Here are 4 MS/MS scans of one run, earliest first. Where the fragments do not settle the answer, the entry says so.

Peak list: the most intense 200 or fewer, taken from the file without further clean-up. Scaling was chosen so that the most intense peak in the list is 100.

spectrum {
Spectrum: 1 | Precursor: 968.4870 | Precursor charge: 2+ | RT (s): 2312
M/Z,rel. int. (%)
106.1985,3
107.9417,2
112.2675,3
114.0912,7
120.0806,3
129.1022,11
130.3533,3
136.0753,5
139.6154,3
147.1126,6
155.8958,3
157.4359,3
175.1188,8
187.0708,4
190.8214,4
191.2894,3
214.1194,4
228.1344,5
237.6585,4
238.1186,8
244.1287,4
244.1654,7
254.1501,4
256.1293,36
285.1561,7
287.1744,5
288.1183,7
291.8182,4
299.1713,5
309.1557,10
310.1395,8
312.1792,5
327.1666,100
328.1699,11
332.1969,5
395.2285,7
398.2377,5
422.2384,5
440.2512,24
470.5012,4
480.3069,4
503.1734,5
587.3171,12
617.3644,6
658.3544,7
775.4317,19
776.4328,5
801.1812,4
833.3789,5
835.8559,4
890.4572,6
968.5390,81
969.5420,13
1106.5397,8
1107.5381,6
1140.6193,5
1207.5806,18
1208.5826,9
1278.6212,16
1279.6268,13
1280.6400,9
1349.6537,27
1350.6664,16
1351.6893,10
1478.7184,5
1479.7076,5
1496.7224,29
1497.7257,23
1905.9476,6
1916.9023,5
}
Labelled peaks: 147.1126 = y1; 617.3644 = y5; 775.4317 = y7; 890.4572 = y8; 1106.5397 = y10; 1207.5806 = y11; 1278.6212 = y12; 1349.6537 = y13; 1496.7224 = y14; 256.1293 = b2; 327.1666 = b3; 440.2512 = b4; 587.3171 = b5; 658.3544 = b6; 129.1022 = y1-H2O; 1478.7184 = y14-H2O; 238.1186 = b2-H2O; 309.1557 = b3-H2O; 310.1395 = b3-NH3; 422.2384 = b4-H2O; 114.0912 = a1; 228.1344 = a2; 299.1713 = a3; 244.1287 = internal AAT; 332.1969 = internal AIF; 120.0806 = imm F; 328.1699 = b3 isotope; 776.4328 = y7 isotope; 1107.5381 = y10 isotope; 1208.5826 = y11 isotope; 1279.6268 = y12 isotope; 1280.6400 = y12 2nd isotope; 1350.6664 = y13 isotope; 1497.7257 = y14 isotope
Suggested sequence: [Acetyl]-VNAIFAATSEDGTKNEVK
Assignment confidence: 80%
Competing matches: n/a

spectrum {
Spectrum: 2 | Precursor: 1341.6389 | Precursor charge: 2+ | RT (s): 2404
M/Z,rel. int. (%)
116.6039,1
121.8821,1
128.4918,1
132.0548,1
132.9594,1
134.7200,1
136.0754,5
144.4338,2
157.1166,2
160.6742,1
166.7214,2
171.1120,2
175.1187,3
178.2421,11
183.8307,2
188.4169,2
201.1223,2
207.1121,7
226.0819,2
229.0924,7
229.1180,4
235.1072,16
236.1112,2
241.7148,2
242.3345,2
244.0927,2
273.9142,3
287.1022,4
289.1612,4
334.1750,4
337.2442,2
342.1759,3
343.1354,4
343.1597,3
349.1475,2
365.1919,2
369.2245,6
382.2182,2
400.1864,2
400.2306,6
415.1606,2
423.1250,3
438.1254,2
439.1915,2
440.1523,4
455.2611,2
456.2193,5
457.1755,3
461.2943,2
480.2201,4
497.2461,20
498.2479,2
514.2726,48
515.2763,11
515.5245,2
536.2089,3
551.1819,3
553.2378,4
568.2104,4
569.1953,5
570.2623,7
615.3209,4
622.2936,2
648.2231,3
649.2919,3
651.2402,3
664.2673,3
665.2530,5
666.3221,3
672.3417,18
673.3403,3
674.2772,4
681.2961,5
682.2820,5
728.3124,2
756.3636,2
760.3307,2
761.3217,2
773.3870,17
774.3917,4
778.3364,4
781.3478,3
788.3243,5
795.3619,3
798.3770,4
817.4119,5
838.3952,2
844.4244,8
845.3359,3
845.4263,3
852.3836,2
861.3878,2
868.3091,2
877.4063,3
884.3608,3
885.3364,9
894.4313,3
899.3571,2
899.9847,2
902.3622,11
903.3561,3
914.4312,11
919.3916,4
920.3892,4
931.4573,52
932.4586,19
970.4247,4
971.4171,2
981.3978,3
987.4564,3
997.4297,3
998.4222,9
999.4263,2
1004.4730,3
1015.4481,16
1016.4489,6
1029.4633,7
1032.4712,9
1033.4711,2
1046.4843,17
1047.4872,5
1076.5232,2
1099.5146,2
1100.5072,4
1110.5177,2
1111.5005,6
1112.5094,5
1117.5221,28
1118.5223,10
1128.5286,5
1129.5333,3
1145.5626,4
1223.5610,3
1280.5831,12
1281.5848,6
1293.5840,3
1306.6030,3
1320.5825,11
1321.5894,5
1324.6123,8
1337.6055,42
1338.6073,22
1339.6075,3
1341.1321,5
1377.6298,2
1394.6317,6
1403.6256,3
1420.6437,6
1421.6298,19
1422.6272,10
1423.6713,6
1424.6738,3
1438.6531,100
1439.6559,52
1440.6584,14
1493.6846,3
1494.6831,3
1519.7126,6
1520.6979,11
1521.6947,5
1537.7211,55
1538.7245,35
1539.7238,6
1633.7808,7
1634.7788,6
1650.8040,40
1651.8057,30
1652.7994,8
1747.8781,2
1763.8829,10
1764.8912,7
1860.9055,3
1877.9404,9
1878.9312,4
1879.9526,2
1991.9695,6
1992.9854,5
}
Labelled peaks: 289.1612 = y2; 514.2726 = y4; 615.3209 = y5; 672.3417 = y6; 773.3870 = y7; 844.4244 = y8; 931.4573 = y9; 1046.4843 = y10; 1117.5221 = y11; 1280.5831 = y12; 1337.6055 = y13; 1438.6531 = y14; 1537.7211 = y15; 1650.8040 = y16; 1763.8829 = y17; 1877.9404 = y18; 1991.9695 = y19; 235.1072 = b2; 334.1750 = b3; 919.3916 = b8; 1032.4712 = b9; 1145.5626 = b10; 497.2461 = y4-NH3; 756.3636 = y7-NH3; 914.4312 = y9-NH3; 1029.4633 = y10-NH3; 1099.5146 = y11-H2O; 1320.5825 = y13-NH3; 1420.6437 = y14-H2O; 1421.6298 = y14-NH3; 1519.7126 = y15-H2O; 1520.6979 = y15-NH3; 1633.7808 = y16-NH3; 1860.9055 = y18-NH3; 674.2772 = b6-NH3; 788.3243 = b7-NH3; 902.3622 = b8-NH3; 1015.4481 = b9-NH3; 1128.5286 = b10-NH3; 207.1121 = a2; 1004.4730 = a9; 171.1120 = internal AV; 201.1223 = internal VT; 226.0819 = internal EN-H2O; 229.0924 = internal NN; 229.1180 = internal VE; 244.0927 = internal EN; 342.1759 = internal NNL; 343.1354 = internal NNN; 343.1597 = internal VEN; 382.2182 = internal PQR; 455.2611 = internal NNLL; 456.2193 = internal NNNL; 457.1755 = internal NNNN; 136.0754 = imm Y; 236.1112 = b2 isotope; 498.2479 = y4-NH3 isotope; 515.2763 = y4 isotope; 673.3403 = y6 isotope; 774.3917 = y7 isotope; 845.4263 = y8 isotope; 920.3892 = b8 isotope; 932.4586 = y9 isotope; 1016.4489 = b9-NH3 isotope; 1033.4711 = b9 isotope; 1047.4872 = y10 isotope; 1118.5223 = y11 isotope; 1129.5333 = b10-NH3 isotope; 1281.5848 = y12 isotope; 1321.5894 = y13-NH3 isotope; 1338.6073 = y13 isotope; 1339.6075 = y13 2nd isotope; 1422.6272 = y14-NH3 isotope; 1439.6559 = y14 isotope; 1440.6584 = y14 2nd isotope; 1521.6947 = y15-NH3 isotope; 1538.7245 = y15 isotope; 1539.7238 = y15 2nd isotope; 1634.7788 = y16-NH3 isotope; 1651.8057 = y16 isotope; 1652.7994 = y16 2nd isotope; 1764.8912 = y17 isotope; 1878.9312 = y18 isotope; 1992.9854 = y19 isotope
Suggested sequence: YAVENNNNLLVTGYADSATGTPQRN
Assignment confidence: 99%
Competing matches: n/a
Monoisotopic mass: 2681.2681 Da
Share of listed intensity explained: 77%
Bond coverage: 19 of 24
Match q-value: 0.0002

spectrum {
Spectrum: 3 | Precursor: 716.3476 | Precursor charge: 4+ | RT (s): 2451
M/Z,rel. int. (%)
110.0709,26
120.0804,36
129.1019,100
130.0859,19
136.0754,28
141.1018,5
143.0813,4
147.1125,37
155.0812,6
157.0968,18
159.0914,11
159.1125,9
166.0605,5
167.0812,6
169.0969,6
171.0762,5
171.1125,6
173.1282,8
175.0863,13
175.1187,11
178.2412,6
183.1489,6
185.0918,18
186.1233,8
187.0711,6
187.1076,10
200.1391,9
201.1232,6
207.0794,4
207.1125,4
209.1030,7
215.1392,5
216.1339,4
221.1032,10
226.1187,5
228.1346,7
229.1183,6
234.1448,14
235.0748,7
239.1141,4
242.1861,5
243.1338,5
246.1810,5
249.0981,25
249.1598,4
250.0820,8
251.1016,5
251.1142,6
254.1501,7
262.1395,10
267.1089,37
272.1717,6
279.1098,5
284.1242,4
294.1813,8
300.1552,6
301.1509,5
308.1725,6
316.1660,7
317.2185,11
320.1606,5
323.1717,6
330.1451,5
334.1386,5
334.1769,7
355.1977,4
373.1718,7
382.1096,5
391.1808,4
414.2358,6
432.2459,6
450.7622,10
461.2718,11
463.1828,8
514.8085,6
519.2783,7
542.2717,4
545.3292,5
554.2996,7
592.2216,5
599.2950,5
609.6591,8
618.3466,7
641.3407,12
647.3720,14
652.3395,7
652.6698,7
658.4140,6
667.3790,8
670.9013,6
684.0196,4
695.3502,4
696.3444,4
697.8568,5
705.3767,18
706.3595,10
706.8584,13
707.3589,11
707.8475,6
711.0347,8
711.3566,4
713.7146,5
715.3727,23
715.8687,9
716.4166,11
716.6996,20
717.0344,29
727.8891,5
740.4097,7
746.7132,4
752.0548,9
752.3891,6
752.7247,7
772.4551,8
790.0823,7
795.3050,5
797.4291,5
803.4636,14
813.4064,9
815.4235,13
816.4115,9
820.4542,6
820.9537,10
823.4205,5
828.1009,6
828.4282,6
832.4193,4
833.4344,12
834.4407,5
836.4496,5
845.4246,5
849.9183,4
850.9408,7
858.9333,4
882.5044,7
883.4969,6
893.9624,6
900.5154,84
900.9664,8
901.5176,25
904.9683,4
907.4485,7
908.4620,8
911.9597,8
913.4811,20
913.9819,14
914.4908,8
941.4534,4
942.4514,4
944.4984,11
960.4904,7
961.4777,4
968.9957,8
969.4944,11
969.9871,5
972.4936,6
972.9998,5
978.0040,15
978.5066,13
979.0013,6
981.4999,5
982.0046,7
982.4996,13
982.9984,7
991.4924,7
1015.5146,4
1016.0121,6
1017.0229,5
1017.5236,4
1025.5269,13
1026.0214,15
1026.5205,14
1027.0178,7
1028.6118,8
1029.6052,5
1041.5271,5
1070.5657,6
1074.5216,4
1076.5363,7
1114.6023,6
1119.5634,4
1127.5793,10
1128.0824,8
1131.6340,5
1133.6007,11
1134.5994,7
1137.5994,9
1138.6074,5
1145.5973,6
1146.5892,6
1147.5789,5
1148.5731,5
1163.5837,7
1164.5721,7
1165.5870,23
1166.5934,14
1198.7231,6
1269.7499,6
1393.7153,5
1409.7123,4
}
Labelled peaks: 147.1125 = y1; 246.1810 = y2; 317.2185 = y3; 159.1125 = y3(2+); 432.2459 = y4; 545.3292 = y5; 658.4140 = y6; 772.4551 = y7; 1137.5994 = y10; 727.8891 = y13(2+); 820.4542 = y15(2+); 913.4811 = y17(2+); 978.0040 = y18(2+); 652.3395 = y18(3+); 235.0748 = b2; 795.3050 = b7; 129.1019 = y1-H2O; 130.0859 = y1-NH3; 414.2358 = y4-H2O; 904.9683 = y17-NH3(2+); 968.9957 = y18-H2O(2+); 1025.5269 = y19-H2O(2+); 171.0762 = b2-CH4SO; 207.0794 = a2; 110.0709 = imm H; 120.0804 = imm F; 652.6698 = y18(3+) isotope; 820.9537 = y15(2+) isotope; 913.9819 = y17(2+) isotope; 914.4908 = y17(2+) 2nd isotope; 969.4944 = y18-H2O(2+) isotope; 978.5066 = y18(2+) isotope; 979.0013 = y18(2+) 2nd isotope; 1026.0214 = y19-H2O(2+) isotope; 1026.5205 = y19-H2O(2+) 2nd isotope; 1027.0178 = y19-H2O(2+) 3rd isotope; 1138.6074 = y10 isotope
Suggested sequence: M[Oxidation]SMNLDSLEGEGKFAVNNHNILDAVK
Assignment confidence: 90%
Competing matches: n/a
Monoisotopic mass: 2861.3688 Da
Share of listed intensity explained: 26%
Bond coverage: 14 of 25

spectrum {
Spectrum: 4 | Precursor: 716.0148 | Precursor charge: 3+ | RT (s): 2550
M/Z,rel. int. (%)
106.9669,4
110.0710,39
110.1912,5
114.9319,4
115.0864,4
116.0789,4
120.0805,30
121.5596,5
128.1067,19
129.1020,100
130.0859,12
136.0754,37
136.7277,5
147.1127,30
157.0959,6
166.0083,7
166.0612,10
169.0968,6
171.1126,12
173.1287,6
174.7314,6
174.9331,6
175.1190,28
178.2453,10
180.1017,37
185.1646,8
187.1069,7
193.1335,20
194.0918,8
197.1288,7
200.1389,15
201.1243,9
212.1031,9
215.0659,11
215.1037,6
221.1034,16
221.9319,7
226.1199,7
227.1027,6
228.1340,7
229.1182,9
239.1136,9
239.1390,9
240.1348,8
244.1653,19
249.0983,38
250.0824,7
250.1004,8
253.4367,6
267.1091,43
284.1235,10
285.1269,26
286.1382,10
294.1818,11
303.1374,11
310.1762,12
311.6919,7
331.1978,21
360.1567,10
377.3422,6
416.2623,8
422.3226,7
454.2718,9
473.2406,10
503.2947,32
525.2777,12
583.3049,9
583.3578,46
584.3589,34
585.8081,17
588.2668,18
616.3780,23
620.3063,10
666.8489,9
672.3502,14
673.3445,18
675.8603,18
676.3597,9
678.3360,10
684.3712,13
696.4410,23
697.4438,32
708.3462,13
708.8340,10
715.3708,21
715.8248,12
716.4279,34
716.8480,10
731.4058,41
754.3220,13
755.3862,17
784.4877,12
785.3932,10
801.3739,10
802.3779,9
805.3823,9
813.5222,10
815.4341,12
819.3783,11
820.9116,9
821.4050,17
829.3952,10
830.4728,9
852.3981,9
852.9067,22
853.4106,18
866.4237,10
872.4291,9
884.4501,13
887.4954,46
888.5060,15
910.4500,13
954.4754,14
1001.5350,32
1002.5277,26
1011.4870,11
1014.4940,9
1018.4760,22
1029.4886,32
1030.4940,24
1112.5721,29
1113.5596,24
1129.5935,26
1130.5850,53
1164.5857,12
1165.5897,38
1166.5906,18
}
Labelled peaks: 147.1127 = y1; 244.1653 = y2; 331.1978 = y3; 525.2777 = y5; 672.3502 = y6; 819.3783 = y7; 1018.4760 = y9; 852.9067 = y15(2+); 215.0659 = b2; 801.3739 = b7; 1029.4886 = b9; 129.1020 = y1-H2O; 130.0859 = y1-NH3; 157.0959 = y3-H2O(2+); 226.1199 = y4-NH3(2+); 755.3862 = y7-CH4SO; 954.4754 = y9-CH4SO; 820.9116 = y15-CH4SO(2+); 1011.4870 = b9-H2O; 286.1382 = a3; 110.0710 = imm H; 120.0805 = imm F; 802.3779 = b7 isotope; 853.4106 = y15(2+) isotope; 1030.4940 = b9 isotope
Suggested sequence: [Acetyl]-DGVKPFDLDVAQM[Oxidation]FGHSPK
Assignment confidence: 80%
Competing matches: n/a

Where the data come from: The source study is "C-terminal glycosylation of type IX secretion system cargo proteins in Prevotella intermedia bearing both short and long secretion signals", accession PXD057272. This sample is of Prevotella intermedia ATCC 25611 = DSM 20706 origin. Recorded for this sample: strain: ATCC 25611; medium: brain-heart infusion and tryptic soy broth with hemin, vitamin K and cysteine; time: 24 h growth. The protease used was trypsin. Spectra were acquired on Orbitrap Fusion Lumos.